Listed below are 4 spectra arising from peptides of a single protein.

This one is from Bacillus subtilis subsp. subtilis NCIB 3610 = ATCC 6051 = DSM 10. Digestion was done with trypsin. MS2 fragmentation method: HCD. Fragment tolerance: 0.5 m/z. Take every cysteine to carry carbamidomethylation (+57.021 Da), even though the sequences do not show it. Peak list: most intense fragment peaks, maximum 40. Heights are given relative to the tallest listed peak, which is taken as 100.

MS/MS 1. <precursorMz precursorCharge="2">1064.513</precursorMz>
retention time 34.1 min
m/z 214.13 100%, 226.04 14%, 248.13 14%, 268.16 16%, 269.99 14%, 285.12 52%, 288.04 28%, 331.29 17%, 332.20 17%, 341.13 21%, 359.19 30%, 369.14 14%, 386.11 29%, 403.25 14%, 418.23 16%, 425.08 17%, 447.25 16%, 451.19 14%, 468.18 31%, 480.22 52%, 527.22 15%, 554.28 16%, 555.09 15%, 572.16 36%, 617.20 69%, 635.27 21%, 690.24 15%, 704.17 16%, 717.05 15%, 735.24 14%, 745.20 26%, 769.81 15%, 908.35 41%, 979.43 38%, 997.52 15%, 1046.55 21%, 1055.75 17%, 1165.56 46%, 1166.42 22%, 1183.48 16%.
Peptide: NVATGEYPIWAYQHSYTK
Estimated confidence: high
Explained peaks:
| m/z | ion |
|---|---|
| 214.13 | b2 |
| 248.13 | y2 |
| 268.16 | b3-NH3 |
| 285.12 | b3 |
| 369.14 | b4-NH3 |
| 386.11 | b4 |
| 425.08 | b5-H2O |
| 480.22 | y4-H2O |
| 554.28 | b6-H2O |
| 572.16 | b6 |
| 635.27 | y5 |
| 735.24 | b7 |
| 769.81 | y12-H2O(2+) |
| 908.35 | y7-H2O |
| 979.43 | y8-H2O |
| 997.52 | y8 |
| 1055.75 | p-H2O(2+) |
| 1183.48 | y9 |

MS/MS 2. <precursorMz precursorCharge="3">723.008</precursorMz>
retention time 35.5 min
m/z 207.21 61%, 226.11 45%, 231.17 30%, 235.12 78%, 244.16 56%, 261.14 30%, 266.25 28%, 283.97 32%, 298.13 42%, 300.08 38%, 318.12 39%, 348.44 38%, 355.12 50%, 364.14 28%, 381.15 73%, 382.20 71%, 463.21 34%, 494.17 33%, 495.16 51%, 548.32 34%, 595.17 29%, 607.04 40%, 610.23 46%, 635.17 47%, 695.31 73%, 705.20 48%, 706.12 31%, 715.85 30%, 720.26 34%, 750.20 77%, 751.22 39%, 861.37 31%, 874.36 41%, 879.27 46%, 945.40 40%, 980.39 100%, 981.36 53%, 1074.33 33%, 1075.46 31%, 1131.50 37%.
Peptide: YALDGAEPAEGITEDSSNTVK
Estimated confidence: high
Explained peaks:
| m/z | ion |
|---|---|
| 235.12 | b2 |
| 463.21 | b4 |
| 548.32 | y5 |
| 635.17 | y6 |
| 720.26 | b7 |
| 750.20 | y7 |
| 751.22 | y7 iso1 |
| 879.27 | y8 |
| 980.39 | y9 |
| 981.36 | y9 iso1 |
| 1074.33 | b11 |

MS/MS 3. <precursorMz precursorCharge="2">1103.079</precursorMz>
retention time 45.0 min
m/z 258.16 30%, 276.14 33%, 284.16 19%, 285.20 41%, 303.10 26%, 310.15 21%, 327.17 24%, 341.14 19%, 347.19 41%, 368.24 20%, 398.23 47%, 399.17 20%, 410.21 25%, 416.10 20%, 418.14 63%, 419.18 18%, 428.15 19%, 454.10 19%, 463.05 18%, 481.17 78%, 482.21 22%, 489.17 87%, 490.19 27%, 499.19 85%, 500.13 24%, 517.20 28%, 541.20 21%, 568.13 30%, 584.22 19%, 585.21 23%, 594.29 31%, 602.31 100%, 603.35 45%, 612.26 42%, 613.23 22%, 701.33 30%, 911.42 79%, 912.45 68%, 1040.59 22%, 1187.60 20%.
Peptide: ASGSLTISGSSAM(+15.99)QPLVLAAAEK
Estimated confidence: high
Explained peaks:
| m/z | ion |
|---|---|
| 258.16 | y2-H2O |
| 276.14 | y2 |
| 303.10 | b4 |
| 347.19 | y3 |
| 398.23 | b5-H2O |
| 416.10 | b5 |
| 418.14 | y4 |
| 419.18 | y4 iso1 |
| 489.17 | y5 |
| 490.19 | y5 iso1 |
| 499.19 | b6-H2O |
| 500.13 | b6-H2O iso1 |
| 517.20 | b6 |
| 584.22 | y6-H2O |
| 594.29 | y11(2+) |
| 602.31 | y6 |
| 603.35 | y6 iso1 |
| 612.26 | b7-H2O |
| 613.23 | b7-H2O iso1 |
| 701.33 | y7 |
| 911.42 | y9 |

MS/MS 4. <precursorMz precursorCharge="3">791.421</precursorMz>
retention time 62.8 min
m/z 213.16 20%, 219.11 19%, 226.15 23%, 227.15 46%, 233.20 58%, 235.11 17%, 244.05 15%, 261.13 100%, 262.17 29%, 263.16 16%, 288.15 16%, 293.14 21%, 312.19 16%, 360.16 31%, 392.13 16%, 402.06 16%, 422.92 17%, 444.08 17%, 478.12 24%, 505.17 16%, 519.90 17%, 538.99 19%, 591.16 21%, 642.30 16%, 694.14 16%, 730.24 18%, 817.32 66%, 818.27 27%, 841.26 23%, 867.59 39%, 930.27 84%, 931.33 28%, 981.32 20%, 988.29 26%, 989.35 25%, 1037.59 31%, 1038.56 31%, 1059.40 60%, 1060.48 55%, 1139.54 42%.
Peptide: KIIADTPGAIGYLAFSYLTDDK
Estimated confidence: high
Explained peaks:
| m/z | ion |
|---|---|
| 244.05 | y2-H2O |
| 478.12 | y4 |
| 591.16 | y5 |
| 642.30 | b6 |
| 817.32 | y15(2+) |
| 841.26 | y7 |
| 867.59 | b9 |
| 988.29 | y8 |
| 1037.59 | b11 |
| 1059.40 | y9 |

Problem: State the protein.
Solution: Phosphate-binding protein PstS (pstS, P46338).

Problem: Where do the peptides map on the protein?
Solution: ASGSLTISGSSAMQPLVLAAAEK (42-64), YALDGAEPAEGITEDSSNTVK (180-200), KIIADTPGAIGYLAFSYLTDDK (201-222), NVATGEYPIWAYQHSYTK (237-254).

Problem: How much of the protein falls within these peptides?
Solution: A total of 84 of 300 residues (28%).